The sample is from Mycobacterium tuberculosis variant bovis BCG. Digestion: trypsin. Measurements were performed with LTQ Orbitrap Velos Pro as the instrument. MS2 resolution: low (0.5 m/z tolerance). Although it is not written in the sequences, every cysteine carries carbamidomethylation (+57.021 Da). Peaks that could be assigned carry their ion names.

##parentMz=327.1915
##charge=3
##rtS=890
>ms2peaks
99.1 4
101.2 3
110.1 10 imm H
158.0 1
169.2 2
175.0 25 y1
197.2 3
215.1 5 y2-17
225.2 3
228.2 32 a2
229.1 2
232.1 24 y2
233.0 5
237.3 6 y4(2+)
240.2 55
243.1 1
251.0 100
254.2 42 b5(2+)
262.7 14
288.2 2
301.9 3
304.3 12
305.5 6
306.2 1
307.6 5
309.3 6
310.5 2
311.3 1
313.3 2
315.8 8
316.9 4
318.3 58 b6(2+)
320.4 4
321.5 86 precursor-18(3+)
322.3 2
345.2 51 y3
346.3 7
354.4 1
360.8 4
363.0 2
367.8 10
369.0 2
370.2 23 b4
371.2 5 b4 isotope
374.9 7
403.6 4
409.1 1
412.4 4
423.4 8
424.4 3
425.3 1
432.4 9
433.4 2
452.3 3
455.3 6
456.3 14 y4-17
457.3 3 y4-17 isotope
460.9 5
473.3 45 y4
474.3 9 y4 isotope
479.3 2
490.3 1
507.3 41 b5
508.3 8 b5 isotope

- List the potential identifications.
  RVGGHQLGR, 0.99